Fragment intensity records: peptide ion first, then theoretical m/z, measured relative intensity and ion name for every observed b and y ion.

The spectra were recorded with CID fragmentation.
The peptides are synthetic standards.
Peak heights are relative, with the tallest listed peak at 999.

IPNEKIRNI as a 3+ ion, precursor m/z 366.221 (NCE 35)
132.102 1 y1
211.144 5 b2
246.145 1 y2
258.169 3 y4²⁺
291.666 1 b5²⁺
322.216 4 y5²⁺
325.187 1 b3
348.208 6 b6²⁺
402.246 3 y3
426.259 1 b7²⁺
443.759 48 y7²⁺
454.230 2 b4
483.280 8 b8²⁺
492.285 999 y8²⁺
515.330 5 y4
582.325 3 b5
643.425 1 y5
772.468 1 y6
851.510 1 b7
886.510 1 y7

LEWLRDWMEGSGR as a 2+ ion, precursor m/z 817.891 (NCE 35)
243.134 154 b2
318.642 62 y6²⁺
319.172 46 y3
376.194 383 y4
407.216 55 b6²⁺
429.213 185 b3
469.195 177 y8²⁺
500.256 131 b7²⁺
505.237 129 y5
542.297 158 b4
547.246 85 y9²⁺
630.298 224 b9²⁺
636.277 162 y6
658.808 153 b10²⁺
696.828 999 y11²⁺
698.398 259 b5
702.324 225 b11²⁺
730.835 355 b12²⁺
761.349 535 y12²⁺
813.425 114 b6
822.356 225 y7
937.383 327 y8
999.505 196 b7
1093.484 72 y9
1130.545 318 b8
1206.568 34 y10
1259.588 521 b9
1316.609 68 b10
1392.648 37 y11
1403.641 74 b11
1460.663 253 b12

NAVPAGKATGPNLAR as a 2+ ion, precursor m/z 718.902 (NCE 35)
246.156 3 y2
285.156 107 b3
355.203 6 b8²⁺
359.240 12 y3
382.208 5 b4
400.225 2 y8²⁺
405.727 2 b9²⁺
434.238 10 b10²⁺
453.246 8 b5
464.272 4 y9²⁺
473.283 5 y4
482.764 4 b11²⁺
492.783 23 y10²⁺
510.267 8 b6
528.301 12 y11²⁺
570.336 19 y5
576.828 999 y12²⁺
596.328 10 b13²⁺
626.362 144 y13²⁺
627.357 79 y6
638.362 42 b7
661.881 40 y14²⁺
709.399 377 b8
728.405 67 y7
799.442 119 y8
810.447 17 b9
867.468 10 b10
927.537 17 y9
984.559 43 y10
1055.596 23 y11
1078.564 5 b12
1152.648 711 y12
1191.648 5 b13
1251.717 9 y13
1262.685 10 b14
1322.754 1 y14

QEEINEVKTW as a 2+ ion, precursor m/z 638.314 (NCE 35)
205.097 150 y1
258.108 63 b2
306.145 665 y2
331.679 4 y5²⁺
387.151 89 b3
434.240 999 y3
445.243 33 y7²⁺
485.746 32 b8²⁺
500.235 94 b4
509.764 47 y8²⁺
533.308 590 y4
536.269 181 b9²⁺
574.285 22 y9²⁺
614.278 56 b5
662.351 266 y5
743.321 109 b6
776.394 696 y6
842.389 345 b7
889.478 157 y7
970.484 254 b8
1018.520 227 y8
1071.532 131 b9
1147.563 16 y9

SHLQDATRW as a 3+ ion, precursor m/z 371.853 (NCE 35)
113.053 5 b2²⁺
181.103 5 y2²⁺
205.097 224 y1
225.098 107 b2
231.627 43 y3²⁺
233.624 247 b4²⁺
267.145 86 y4²⁺
291.138 212 b5²⁺
324.659 114 y5²⁺
326.656 952 b6²⁺
338.182 51 b3
361.198 205 y2
377.180 12 b7²⁺
388.688 17 y6²⁺
445.230 23 y7²⁺
455.230 300 b8²⁺
462.246 999 y3
466.241 161 b4
533.283 91 y4
581.268 129 b5
648.310 65 y5
652.305 22 b6